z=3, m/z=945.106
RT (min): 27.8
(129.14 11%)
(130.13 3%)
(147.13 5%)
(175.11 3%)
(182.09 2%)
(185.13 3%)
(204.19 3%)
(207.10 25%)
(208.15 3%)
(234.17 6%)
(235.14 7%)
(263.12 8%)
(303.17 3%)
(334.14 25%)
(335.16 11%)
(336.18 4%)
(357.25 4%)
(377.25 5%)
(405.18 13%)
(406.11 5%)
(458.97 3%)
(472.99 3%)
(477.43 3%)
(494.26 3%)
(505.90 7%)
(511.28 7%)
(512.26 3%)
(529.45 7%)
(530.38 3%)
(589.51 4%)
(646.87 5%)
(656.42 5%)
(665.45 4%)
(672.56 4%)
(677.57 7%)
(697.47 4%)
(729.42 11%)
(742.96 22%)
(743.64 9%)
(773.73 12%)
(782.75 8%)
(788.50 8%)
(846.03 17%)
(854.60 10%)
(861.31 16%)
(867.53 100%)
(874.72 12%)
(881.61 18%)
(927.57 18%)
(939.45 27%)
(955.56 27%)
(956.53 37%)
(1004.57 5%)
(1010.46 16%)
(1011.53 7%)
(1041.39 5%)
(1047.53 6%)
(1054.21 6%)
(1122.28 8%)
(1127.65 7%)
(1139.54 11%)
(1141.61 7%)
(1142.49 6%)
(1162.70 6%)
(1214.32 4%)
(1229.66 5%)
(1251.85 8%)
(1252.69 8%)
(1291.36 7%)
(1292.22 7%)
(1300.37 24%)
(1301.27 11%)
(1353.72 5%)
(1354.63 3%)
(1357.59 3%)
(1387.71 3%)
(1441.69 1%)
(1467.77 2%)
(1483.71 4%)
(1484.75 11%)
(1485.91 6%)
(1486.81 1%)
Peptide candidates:
1. SFPSGDHSHLLNTSTLEGSHGSSYTSK (confidence 99%)
Modifications: none
Calculated monoisotopic mass: 2832.2951 Da
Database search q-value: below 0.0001
Precursor neutral mass: 2832.296 Da
Order taken from the database: S1-F2, S4-D6, H7-N12, G18-H20, G21-T25
Identified fragments: 129.14 [y1-18], 147.13 [y1], 207.10 [a2], 234.17 [y2], 235.14 [b2], 505.90 [y10(2+)], 646.87 [b12(2+)], 677.57 [y13(2+)], 697.47 [b13(2+)], 729.42 [y7], 867.53 [b25(3+) or y25(3+)], 939.45 [precursor-18(3+)], 1010.46 [y10], 1011.53 [y10 iso1], 1047.53 [b10-18], 1122.28 [y21(2+)], 1139.54 [y11], 1251.85 [y24(2+)], 1252.69 [y12], 1300.37 [y25(2+)], 1353.72 [y13], 1354.63 [y13 iso1]

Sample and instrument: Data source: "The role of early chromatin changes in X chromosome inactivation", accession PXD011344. Origin (species): Mus musculus. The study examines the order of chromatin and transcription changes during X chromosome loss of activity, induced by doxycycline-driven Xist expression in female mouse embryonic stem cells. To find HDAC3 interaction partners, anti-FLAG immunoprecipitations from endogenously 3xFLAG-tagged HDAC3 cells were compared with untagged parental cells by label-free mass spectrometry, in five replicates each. Digestion: trypsin. Fragment spectra were generated by HCD and measured on Orbitrap Fusion. Fragment tolerance: 0.5 m/z.